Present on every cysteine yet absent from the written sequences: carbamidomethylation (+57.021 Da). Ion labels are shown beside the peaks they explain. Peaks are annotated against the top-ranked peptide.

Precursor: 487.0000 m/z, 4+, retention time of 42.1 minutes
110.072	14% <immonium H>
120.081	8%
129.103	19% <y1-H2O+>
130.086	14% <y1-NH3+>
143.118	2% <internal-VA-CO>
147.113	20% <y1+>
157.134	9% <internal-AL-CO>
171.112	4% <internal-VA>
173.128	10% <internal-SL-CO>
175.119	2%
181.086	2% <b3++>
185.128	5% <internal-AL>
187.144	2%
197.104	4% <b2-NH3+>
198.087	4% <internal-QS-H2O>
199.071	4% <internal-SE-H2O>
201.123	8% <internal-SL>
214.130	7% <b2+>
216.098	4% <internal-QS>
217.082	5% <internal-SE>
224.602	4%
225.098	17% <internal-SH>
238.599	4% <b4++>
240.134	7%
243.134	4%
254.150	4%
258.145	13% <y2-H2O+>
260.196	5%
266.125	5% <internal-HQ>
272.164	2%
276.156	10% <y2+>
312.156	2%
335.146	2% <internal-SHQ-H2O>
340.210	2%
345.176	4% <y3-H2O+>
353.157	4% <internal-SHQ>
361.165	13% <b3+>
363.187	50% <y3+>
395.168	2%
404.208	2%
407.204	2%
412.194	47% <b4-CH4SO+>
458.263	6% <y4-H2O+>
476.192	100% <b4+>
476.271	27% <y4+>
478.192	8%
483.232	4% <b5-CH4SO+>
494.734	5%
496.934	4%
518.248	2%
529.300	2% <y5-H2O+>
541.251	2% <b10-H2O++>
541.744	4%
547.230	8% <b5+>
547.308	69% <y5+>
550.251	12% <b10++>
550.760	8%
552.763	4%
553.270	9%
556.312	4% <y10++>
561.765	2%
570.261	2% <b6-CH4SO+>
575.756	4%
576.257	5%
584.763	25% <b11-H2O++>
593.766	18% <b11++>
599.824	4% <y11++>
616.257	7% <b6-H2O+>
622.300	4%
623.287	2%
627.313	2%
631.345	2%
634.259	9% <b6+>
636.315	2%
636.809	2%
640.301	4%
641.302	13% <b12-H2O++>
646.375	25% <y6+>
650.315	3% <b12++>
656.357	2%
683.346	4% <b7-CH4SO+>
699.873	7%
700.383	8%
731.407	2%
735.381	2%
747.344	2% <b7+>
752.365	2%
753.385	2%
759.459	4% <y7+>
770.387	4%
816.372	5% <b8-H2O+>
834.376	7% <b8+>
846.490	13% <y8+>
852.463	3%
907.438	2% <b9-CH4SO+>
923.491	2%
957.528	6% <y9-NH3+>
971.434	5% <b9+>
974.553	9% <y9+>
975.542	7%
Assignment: RGM(ox)DASLSHQSLVALSEK (near certain, 99%)
Modifications: oxidation on M3; Precursor mass error: -1.3 ppm; Organism: Homo sapiens; Precursor neutral mass: 1943.971 Da; Order taken from the database: R1-G2

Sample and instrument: The sample was obtained from Homo sapiens. Note that fragmentation was by HCD.